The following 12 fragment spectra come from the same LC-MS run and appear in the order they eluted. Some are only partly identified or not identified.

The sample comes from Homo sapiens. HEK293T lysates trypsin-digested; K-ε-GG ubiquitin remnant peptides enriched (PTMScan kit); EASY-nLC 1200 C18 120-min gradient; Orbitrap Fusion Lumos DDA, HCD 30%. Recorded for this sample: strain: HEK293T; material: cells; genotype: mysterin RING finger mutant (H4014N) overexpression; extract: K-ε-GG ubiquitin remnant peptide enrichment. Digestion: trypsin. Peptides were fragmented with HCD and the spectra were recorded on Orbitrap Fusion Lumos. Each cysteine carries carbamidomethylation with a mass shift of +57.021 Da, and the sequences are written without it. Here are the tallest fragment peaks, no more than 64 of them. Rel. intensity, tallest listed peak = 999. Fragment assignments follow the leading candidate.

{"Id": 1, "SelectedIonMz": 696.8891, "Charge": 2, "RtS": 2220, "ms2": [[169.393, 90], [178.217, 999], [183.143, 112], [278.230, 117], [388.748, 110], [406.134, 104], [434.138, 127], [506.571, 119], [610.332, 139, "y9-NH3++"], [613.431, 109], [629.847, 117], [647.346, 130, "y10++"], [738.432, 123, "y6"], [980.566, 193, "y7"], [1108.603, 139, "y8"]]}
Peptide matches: {"VGQQK[GG]DVVIHR": "90%"}
Elemental formula: C59H101N21O18
Matched intensity: 27%

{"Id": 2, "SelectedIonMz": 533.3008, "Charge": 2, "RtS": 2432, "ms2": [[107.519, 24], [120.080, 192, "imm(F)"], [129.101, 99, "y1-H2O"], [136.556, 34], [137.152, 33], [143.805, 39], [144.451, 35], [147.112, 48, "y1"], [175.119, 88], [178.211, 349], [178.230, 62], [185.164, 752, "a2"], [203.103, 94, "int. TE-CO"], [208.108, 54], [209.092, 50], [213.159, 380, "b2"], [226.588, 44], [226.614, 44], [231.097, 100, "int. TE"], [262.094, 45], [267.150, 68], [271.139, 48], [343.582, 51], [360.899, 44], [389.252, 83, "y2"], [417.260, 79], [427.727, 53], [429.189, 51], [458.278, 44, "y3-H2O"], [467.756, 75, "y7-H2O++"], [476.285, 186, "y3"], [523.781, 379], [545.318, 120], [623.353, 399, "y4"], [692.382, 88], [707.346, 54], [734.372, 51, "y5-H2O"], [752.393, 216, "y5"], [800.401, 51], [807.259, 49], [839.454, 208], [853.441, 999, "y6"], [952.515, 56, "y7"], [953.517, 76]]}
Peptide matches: {"LVTEFSK[GG]K": "98%"}
Elemental formula: C48H80N12O15
Matched intensity: 62%

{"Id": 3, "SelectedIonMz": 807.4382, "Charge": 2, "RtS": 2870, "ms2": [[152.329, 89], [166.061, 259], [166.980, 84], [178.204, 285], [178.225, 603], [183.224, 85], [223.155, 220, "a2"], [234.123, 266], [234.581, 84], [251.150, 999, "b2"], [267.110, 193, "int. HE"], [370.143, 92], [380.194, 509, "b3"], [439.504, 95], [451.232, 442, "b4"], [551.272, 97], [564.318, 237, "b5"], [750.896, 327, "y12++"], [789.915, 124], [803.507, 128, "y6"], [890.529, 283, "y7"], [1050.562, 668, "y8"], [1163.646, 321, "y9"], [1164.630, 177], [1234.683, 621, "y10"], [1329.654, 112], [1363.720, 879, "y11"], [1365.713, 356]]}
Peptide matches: {"LHEAICSSTK[GG]LLK": "60%", "LHEAICSSTKLLK[GG]": "40%"}
The fragments leave the site open.

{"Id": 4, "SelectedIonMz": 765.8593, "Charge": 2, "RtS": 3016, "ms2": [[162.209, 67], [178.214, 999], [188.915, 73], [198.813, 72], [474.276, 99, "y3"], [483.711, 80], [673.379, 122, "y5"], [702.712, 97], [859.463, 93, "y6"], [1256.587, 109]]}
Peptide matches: {"[Gln->pyro-Glu]-QVADQM[Oxidation]WQAGK[GG]R": "90%"}
Elemental formula: C64H99N21O21S
Matched intensity: 17%

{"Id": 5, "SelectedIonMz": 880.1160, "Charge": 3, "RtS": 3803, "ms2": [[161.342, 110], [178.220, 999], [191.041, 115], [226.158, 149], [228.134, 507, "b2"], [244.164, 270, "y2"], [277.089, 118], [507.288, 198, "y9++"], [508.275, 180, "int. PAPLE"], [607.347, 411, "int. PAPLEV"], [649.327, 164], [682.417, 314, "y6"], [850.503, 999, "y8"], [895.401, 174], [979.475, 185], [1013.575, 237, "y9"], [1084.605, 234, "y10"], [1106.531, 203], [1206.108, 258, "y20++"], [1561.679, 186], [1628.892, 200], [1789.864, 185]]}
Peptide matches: {"VQYK[GG]SNCKPSTFAYPAPLEVPK": "60%", "VQYKSNCK[GG]PSTFAYPAPLEVPK": "30%"}
The fragments leave the site open.

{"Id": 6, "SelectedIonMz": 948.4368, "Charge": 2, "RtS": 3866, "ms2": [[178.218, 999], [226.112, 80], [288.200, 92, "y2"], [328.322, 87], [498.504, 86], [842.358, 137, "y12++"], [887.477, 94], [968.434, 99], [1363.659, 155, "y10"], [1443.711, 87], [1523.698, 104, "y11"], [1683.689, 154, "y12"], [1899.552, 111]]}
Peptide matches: {"VICCTEDMLEK[GG]DLR": "90%"}
Elemental formula: C76H130N22O28S3
Matched intensity: 28%

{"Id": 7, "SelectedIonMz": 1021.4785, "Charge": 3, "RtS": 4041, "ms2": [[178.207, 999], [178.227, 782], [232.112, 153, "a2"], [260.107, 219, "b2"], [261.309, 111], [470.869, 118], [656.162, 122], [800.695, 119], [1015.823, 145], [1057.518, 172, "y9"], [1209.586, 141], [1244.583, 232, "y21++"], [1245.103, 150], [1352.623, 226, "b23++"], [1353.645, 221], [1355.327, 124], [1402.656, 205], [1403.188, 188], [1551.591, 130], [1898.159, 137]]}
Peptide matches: {"CVVSEAGKALDMSYDHK[GG]PEDEVELAR": "50%", "CVVSEAGK[GG]ALDMSYDHKPEDEVELAR": "10%"}
The fragments leave the site open.

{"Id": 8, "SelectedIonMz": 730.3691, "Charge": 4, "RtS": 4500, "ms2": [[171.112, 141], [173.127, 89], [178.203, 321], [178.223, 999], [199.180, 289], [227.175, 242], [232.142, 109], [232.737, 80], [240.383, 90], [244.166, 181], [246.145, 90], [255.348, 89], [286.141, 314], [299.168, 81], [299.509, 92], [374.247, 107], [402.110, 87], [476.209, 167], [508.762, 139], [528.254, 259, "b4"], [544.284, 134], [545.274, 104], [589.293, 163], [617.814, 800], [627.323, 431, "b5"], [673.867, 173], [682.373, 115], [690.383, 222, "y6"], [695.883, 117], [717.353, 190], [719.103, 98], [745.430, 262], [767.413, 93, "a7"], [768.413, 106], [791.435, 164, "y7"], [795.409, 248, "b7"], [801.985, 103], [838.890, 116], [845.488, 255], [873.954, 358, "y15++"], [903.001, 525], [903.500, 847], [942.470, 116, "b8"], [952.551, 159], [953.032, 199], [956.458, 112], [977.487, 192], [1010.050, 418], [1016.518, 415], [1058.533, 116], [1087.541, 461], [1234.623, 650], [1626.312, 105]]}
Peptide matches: {"NRQEVPAFTEPDTTAEVK[GG]TPFDLAK": "90%"}
Elemental formula: C128H200N34O44
Matched intensity: 15%

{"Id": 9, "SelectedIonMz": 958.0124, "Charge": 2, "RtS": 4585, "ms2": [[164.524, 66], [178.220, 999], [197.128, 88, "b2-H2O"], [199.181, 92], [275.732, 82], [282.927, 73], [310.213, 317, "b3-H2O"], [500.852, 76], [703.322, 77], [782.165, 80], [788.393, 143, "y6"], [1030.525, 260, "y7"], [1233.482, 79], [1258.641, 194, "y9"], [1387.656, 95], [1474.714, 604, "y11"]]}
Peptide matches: {"LTLISEDIK[GG]SYYTVR": "90%"}
Elemental formula: C86H139N21O28
Matched intensity: 48%

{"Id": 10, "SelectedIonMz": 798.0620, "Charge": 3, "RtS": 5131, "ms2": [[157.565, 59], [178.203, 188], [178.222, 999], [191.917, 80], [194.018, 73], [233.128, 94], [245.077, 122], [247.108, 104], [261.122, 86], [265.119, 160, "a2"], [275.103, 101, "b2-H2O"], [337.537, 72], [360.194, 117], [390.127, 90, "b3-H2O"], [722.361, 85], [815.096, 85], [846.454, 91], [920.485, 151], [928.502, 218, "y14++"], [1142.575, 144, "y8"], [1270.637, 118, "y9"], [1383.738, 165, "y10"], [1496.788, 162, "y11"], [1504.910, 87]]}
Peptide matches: {"EYDEPYVLLQNK[GG]ESLFYK": "80%", "EYDEPYVLLQNKESLFYK[GG]": "5%"}
The fragments leave the site open.

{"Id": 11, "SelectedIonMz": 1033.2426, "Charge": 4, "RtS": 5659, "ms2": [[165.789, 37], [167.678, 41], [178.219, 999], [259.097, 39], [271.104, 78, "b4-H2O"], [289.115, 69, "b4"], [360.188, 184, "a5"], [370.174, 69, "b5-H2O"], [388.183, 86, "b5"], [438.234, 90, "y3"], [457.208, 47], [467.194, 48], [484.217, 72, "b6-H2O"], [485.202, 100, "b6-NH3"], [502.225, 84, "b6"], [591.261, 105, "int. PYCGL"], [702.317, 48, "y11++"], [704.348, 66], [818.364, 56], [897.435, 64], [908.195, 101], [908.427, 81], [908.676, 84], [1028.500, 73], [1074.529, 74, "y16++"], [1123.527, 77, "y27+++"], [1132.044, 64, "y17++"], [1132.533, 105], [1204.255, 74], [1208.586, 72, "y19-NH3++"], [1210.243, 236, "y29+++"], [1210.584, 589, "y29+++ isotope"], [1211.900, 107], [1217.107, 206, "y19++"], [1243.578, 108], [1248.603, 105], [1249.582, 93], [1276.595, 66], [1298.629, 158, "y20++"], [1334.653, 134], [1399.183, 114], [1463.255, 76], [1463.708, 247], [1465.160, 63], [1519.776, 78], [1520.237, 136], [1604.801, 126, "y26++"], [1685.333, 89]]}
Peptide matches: {"SGSGVNPYCGLIEEAYGLDK[GG]IEFLQSHENQEIYQK": "90%"}
Elemental formula: C181H273N47O62S
Matched intensity: 44%

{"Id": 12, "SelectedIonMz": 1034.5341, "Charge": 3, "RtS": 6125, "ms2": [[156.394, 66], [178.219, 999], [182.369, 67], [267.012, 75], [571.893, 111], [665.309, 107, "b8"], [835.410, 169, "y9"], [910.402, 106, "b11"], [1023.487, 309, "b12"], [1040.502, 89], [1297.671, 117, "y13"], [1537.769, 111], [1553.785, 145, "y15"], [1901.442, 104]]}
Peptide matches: {"[Acetyl]-AAHGGSAASSALK[GG]GLIQQFTTITGASESVGK": "60%"}